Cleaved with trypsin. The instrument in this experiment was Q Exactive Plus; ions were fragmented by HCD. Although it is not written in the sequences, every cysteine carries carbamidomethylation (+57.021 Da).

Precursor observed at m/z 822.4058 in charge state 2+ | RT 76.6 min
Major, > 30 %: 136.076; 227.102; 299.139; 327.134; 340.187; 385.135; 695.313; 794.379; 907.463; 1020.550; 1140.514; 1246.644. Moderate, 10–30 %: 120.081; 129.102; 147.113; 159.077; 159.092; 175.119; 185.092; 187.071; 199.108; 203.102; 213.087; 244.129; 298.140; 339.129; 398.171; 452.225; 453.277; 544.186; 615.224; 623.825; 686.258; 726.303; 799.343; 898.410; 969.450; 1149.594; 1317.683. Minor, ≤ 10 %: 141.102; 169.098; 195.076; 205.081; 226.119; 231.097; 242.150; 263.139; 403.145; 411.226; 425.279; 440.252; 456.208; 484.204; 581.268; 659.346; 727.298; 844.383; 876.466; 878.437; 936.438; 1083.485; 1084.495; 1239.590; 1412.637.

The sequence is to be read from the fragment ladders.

The precursor appears at m/z 822.4058 with charge 2+; its neutral mass is 1642.797 Da.

Take water plus a proton (19.018) as the start and read the y series from the C-terminus:
y1 175.119: +156.101 = R
y ion 452.225: +277.106 = a gap consistent with N + Y
y ion 581.268: +129.043 = E
y ion 695.313: +114.045 = N
y ion 794.379: +99.066 = V
y ion 907.463: +113.084 = L/I
y ion 1020.550: +113.087 = L/I
y ion 1149.594: +129.044 = E
y ion 1246.644: +97.050 = P
y ion 1317.683: +71.039 = A
Gap from the last y ion to MH+: 326.12 = a gap consistent with Y + Y

Reading from the N-terminal end, the b series starts at a proton (1.007):
b2 327.134: +326.127 = a gap consistent with Y + Y
b3 398.171: +71.037 = A

Putting the steps together: (326.127 Da)APELLVNE(277.106 Da)R. This is not a full sequence. I and L are not distinguished.

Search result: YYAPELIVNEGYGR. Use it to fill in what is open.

326.127: YY, 326.127 by calculation
277.106: GYG, 277.106 by calculation
Its calculated mass is 1642.799 Da, and the precursor gives 1642.797.

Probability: 99%
Peak assignments:
imm Y: 136.08
internal-AP-CO: 141.10
internal-EG-CO: 159.08
internal-AP: 169.10
y1: 175.12
internal-EG: 187.07
internal-PE-CO: 199.11
internal-PE: 227.10
internal-APE: 298.14
a2: 299.14
b2: 327.13
internal-PEL: 340.19
b3: 398.17
internal-APEL: 411.23
y4: 452.23
y5: 581.27
y11++: 623.83
y12++: 659.35
y6: 695.31
y7: 794.38
y8: 907.46
y9: 1020.55
y10: 1149.59
y11: 1246.64
y12: 1317.68